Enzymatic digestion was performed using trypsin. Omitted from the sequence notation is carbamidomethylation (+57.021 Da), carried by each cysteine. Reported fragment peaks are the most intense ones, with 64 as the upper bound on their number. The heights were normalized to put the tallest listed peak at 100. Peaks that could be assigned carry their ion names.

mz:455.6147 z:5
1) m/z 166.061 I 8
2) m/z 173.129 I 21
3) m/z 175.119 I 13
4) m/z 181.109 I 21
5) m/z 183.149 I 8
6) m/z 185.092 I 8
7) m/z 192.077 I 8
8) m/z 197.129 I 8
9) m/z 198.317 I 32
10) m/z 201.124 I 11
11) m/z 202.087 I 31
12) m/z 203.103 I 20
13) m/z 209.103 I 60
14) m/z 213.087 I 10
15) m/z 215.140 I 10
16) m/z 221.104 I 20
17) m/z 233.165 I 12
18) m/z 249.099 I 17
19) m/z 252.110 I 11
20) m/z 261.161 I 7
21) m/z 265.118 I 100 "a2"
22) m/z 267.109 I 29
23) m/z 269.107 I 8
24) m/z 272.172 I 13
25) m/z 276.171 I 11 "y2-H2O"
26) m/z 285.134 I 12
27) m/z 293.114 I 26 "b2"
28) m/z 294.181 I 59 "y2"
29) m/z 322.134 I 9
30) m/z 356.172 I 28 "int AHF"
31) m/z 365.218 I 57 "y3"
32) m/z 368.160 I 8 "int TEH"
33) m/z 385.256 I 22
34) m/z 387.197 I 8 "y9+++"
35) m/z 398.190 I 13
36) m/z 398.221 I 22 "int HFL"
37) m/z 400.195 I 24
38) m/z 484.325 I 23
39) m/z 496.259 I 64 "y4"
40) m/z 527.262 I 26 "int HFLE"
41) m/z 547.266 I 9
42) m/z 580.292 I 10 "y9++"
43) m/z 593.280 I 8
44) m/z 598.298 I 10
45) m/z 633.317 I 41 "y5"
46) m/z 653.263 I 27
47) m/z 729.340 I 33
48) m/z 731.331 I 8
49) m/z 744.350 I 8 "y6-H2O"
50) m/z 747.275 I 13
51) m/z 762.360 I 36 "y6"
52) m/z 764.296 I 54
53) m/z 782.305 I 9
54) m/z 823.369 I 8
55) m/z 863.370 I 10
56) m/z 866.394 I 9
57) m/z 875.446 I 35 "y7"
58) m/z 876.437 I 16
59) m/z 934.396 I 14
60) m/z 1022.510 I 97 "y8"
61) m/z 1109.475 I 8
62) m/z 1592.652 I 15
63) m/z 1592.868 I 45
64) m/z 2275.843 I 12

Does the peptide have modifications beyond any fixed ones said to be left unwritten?
No, none.

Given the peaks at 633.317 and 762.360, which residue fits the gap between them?
The gap amounts to 129.043; the matching residue is glutamate (E) at residue mass 129.043.

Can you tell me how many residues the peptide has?
19 residues long.

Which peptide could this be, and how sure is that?
YETEHNNGVAHFLEHMAFK
P(correct): 99%

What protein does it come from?
Mitochondrial-processing peptidase subunit beta (A0A3Q0KC72), residues 74 to 92.